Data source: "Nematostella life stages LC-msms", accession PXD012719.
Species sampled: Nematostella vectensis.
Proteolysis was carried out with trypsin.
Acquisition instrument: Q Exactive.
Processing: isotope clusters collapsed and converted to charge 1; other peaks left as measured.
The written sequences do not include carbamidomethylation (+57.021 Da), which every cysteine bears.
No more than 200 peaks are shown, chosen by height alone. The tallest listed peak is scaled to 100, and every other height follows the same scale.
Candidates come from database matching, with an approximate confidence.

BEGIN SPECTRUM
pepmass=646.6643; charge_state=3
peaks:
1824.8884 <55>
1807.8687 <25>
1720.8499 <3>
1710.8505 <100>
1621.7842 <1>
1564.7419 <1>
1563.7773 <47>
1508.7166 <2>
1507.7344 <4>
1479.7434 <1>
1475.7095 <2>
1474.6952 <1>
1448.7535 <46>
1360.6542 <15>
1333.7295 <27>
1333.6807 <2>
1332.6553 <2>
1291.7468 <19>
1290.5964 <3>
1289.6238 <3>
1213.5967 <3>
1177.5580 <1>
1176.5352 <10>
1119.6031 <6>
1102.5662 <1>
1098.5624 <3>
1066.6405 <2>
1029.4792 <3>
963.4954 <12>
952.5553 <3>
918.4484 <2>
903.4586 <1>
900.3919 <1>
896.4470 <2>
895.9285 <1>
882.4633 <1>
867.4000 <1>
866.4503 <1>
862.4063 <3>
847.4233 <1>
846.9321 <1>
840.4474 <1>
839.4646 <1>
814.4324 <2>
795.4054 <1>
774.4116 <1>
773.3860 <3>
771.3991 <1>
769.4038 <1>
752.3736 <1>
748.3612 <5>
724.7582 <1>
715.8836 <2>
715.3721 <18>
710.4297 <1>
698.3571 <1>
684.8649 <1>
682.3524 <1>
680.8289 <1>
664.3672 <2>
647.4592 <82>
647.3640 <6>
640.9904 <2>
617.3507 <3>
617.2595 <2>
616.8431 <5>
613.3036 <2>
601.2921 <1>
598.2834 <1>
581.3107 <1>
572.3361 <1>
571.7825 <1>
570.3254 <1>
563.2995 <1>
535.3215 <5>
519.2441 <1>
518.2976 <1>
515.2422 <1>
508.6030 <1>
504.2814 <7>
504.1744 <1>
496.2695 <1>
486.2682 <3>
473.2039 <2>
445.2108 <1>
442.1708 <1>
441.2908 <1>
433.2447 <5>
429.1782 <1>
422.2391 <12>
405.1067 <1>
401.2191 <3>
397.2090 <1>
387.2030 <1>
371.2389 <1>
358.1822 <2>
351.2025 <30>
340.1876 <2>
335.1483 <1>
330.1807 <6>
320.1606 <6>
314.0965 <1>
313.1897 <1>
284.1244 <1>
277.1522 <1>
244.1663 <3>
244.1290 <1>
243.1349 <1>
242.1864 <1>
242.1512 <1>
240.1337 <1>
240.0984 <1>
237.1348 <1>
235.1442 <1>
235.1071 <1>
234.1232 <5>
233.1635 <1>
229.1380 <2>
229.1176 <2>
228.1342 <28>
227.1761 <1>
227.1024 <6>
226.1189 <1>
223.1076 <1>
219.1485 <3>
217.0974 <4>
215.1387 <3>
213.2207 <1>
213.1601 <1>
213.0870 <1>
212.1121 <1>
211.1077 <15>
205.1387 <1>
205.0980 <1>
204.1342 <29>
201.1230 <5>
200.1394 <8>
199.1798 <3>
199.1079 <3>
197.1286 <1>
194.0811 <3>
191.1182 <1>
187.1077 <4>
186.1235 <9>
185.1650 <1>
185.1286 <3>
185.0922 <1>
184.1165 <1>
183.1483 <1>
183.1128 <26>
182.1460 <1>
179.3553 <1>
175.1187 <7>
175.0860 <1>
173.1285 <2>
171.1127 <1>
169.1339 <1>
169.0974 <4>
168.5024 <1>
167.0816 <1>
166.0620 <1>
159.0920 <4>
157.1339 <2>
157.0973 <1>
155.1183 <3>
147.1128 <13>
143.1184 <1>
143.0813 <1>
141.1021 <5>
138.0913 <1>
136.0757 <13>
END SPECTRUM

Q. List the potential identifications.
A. LNFDDTLRPAMELAFGK 99%

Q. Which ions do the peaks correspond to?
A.
141.1021: internal-PA-CO
147.1128: y1
157.1339: internal-LA-CO
169.0974: internal-PA
185.1286: internal-LA
186.1235: y2-H2O
187.1077: y2-NH3
197.1286: internal-TL-H2O
200.1394: a2
204.1342: y2
205.0980: internal-FG
205.1387: y2 isotope
211.1077: b2-NH3
212.1121: b2-NH3 isotope
215.1387: internal-TL
228.1342: b2
229.1380: b2 isotope
243.1349: internal-EL
351.2025: y3
371.2389: internal-TLR
422.2391: y4
429.1782: internal-PAME
445.2108: internal-AMEL
473.2039: b4-NH3
486.2682: internal-DTLR
518.2976: y5-NH3
535.3215: y5
613.3036: internal-PAMELA
616.8431: y11^2+
617.3507: y11^2+ isotope
640.9904: parent-NH3^3+
664.3672: y6
715.8836: y13-H2O^2+
773.3860: y14-H2O^2+
795.4054: y7
846.9321: y15-H2O^2+
847.4233: y15-NH3^2+
866.4503: y8
896.4470: b16^2+
963.4954: y9
1102.5662: y10-NH3
1119.6031: y10
1333.7295: y12
1448.7535: y13
1563.7773: y14
1710.8505: y15
1807.8687: y16-NH3
1824.8884: y16